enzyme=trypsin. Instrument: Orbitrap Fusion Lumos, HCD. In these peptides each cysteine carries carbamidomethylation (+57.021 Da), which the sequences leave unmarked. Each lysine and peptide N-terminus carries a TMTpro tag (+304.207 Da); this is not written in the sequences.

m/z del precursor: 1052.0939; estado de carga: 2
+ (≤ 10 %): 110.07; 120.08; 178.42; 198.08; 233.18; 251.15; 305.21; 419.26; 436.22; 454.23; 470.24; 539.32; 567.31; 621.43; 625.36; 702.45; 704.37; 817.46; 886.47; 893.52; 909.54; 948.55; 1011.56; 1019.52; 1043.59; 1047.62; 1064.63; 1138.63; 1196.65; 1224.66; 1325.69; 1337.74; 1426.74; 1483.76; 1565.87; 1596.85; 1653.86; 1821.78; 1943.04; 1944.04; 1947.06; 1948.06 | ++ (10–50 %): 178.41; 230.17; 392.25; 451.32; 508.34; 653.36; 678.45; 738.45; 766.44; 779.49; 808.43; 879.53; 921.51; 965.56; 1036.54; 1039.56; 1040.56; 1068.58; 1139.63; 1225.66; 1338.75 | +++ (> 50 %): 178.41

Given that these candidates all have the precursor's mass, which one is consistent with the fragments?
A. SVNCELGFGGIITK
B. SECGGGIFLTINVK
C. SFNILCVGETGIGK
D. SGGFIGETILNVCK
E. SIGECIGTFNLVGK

SFNILCVGETGIGK, choice C. Matched fragment ions of the b and y series: 2 for A, 2 for B, 16 for C, 5 for D and 3 for E.

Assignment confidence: 0.99
Matched peaks: y_1 = 451.32, y_2 = 508.34, y_3 = 621.43, y_4 = 678.45, y_5 = 779.49, y_7 = 965.56, y_8 = 1064.63, y_9 = 1224.66, y_10 = 1337.74, b_1 = 392.25, b_2 = 539.32, b_3 = 653.36, b_4 = 766.44, b_5 = 879.53, b_6 = 1039.56, b_7 = 1138.63, a_3 = 625.36, a_4 = 738.45, a_6 = 1011.56, p-NH3 2+ = 1043.59, immonium F = 120.08, whole tag = 305.21, b_6 13C = 1040.56, b_7 13C = 1139.63